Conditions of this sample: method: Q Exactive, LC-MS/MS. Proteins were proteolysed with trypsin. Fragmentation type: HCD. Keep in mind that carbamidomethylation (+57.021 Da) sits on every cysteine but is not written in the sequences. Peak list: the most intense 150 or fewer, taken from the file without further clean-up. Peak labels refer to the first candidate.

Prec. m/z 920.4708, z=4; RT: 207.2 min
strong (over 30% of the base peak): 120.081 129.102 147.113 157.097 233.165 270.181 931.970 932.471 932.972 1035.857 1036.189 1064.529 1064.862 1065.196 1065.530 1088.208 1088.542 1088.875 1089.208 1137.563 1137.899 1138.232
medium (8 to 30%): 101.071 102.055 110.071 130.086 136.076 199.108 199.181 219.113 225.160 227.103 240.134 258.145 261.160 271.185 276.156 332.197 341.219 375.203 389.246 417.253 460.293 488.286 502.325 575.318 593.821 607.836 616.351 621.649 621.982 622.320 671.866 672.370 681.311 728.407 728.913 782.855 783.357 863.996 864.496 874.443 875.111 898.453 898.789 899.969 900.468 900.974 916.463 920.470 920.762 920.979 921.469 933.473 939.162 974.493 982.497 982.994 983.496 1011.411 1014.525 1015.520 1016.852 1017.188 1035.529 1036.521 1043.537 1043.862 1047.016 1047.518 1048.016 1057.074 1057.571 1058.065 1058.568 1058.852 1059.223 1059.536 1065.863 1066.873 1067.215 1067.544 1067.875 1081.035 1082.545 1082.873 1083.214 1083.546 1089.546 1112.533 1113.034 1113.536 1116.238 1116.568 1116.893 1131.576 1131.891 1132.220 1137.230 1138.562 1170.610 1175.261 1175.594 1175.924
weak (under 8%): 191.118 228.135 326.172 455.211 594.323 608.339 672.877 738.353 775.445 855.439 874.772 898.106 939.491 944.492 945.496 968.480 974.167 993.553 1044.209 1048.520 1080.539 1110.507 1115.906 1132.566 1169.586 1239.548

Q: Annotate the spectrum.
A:
  101.071 immonium Q
  102.055 immonium E
  120.081 immonium F
  129.102 a2
  130.086 y1-NH3
  147.113 y1
  157.097 b2
  191.118 internal FA-CO
  199.108 internal TP
  219.113 internal FA
  228.135 internal NL
  233.165 internal LF-CO
  258.145 y2-H2O
  261.160 internal LF
  270.181 b3
  271.185 b3 M+1
  276.156 y2
  332.197 internal LFA
  389.246 y3
  417.253 b4
  460.293 a5
  488.286 b5
  502.325 y4
  575.318 b6
  593.821 y10-NH3^2
  594.323 y10-NH3^2 M+1
  607.836 b12^2
  608.339 b12^2 M+1
  621.649 y16^3
  621.982 y16^3 M+1
  622.320 y16^3 M+2
  671.866 b13^2
  672.370 b13^2 M+1
  672.877 b13^2 M+2
  728.407 b14^2
  728.913 b14^2 M+1
  874.443 b9
  899.969 b17-H2O^2
  900.468 b17-NH3^2
  900.974 b17-NH3^2 M+1
  920.470 p^4
  931.970 y16^2
  932.471 y16^2 M+1
  932.972 y16^2 M+2
  933.473 y16^2 M+3
  982.497 y17^2
  982.994 y17^2 M+1
  983.496 y17^2 M+2
  1035.529 y27^3
  1035.857 y27^3 M+1
  1036.189 y27^3 M+2
  1036.521 y27^3 M+3
  1047.016 y18^2
  1047.518 y18^2 M+1
  1048.016 y18^2 M+2
  1048.520 y18^2 M+3
  1064.529 y28^3
  1064.862 y28^3 M+1
  1065.196 y28^3 M+2
  1065.530 y28^3 M+3
  1080.539 y19-CH4SO^2
  1081.035 y19-CH4SO^2 M+1
  1088.208 y29^3
  1088.542 y29^3 M+1
  1088.875 y29^3 M+2
  1089.208 y29^3 M+3
  1112.533 y19^2
  1113.034 y19^2 M+1
  1113.536 y19^2 M+2
  1137.230 y30^3
  1137.563 y30^3 M+1
  1137.899 y30^3 M+2
  1138.232 y30^3 M+3

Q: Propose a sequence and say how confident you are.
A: GVLFASGQNLARQLMETPANEM(ox)TPTRFAEIIEK (confidence 0.99)